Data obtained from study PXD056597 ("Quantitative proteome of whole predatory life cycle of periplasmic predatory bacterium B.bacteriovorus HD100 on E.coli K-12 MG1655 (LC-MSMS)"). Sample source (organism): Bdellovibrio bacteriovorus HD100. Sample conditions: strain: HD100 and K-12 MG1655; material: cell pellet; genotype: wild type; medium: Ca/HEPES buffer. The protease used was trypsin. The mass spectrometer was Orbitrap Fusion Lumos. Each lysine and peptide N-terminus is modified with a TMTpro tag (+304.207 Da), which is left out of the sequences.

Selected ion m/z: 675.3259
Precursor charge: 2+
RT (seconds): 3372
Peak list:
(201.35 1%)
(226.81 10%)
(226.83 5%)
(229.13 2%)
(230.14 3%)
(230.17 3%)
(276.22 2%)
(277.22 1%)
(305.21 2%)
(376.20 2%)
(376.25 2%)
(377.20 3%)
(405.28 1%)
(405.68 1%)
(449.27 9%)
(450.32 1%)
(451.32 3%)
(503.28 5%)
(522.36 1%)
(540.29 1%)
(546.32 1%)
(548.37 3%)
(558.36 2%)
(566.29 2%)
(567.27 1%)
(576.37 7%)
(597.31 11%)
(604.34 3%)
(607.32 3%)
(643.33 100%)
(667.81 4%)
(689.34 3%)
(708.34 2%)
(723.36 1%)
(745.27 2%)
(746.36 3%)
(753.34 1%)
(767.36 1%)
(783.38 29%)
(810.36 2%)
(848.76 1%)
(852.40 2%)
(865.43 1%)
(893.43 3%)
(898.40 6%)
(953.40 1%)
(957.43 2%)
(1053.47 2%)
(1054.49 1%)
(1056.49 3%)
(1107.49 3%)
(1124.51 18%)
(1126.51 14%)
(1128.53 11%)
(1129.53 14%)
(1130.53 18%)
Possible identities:
1) M(+15.99)DGEGFFAR: very high, 99%
Formula: C53[13C]7H89N13[15N]2O18S
Theoretical neutral mass: 1348.6406 Da
Explained intensity: 52%
Bonds covered: 5 of 8
Source protein: Putative inactivated Zn-dependent peptidase, PMBA ortholog (pmbA, Q6MPA0)
Position in protein: 188-196
Organism: Bdellovibrio bacteriovorus
Order taken from the database: G3-E4, F7-R9
Fragment annotation:
643.33,p-CH4SO++
783.38,y7
597.31,y5
898.40,y8
503.28,b2-CH4SO
893.43,b6-CH4SO
746.36,b5-CH4SO
689.34,b4-CH4SO
708.34,y6-H2O
376.20,y3-NH3
810.36,b5
305.21,tag ion
229.13,y2-NH3
957.43,b6
540.29,y4
567.27,b2
753.34,b4